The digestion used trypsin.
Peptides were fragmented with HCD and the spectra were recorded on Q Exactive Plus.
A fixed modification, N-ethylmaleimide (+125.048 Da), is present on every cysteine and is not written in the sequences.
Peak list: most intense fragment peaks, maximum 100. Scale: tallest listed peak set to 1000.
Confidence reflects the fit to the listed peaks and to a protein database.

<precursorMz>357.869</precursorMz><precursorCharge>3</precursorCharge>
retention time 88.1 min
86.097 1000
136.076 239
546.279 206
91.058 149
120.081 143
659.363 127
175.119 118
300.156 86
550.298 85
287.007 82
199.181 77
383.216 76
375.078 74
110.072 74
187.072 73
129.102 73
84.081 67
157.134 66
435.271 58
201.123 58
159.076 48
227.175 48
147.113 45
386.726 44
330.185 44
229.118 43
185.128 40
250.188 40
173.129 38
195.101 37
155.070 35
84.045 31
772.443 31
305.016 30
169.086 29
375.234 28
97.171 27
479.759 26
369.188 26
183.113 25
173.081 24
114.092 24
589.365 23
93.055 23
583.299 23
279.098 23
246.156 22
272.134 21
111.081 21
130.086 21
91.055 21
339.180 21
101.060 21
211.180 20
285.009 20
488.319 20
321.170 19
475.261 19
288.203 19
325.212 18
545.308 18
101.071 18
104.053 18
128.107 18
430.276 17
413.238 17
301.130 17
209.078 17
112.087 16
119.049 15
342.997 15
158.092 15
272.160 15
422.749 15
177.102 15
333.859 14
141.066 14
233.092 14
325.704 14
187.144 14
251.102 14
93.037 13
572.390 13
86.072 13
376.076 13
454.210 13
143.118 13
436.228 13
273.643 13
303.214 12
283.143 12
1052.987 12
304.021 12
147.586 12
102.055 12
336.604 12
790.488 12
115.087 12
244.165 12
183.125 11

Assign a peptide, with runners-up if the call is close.
- IDALIYHAR (99%)

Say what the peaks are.
86.097 = Imm-L/I, 110.072 = Imm-H, 112.087 = Imm-R-17, 136.076 = Imm-Y, 157.134 = internal-AL-28, 158.092 = y1-17, 159.076 = internal-DA-28, 175.119 = y1, 185.128 = internal-AL, 187.072 = internal-DA, 199.181 = internal-LI-28, 201.123 = a2, 227.175 = internal-LI, 229.118 = b2, 246.156 = y2, 272.160 = a3, 273.643 = y4^2, 300.156 = b3, 301.130 = internal-YH, 330.185 = y5^2, 383.216 = y3, 386.726 = y6^2, 413.238 = b4, 479.759 = y8^2, 546.279 = y4, 659.363 = y5, 772.443 = y6

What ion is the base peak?
The signal at m/z 86.097 is annotated Imm-L/I: the immonium ion of leucine or isoleucine.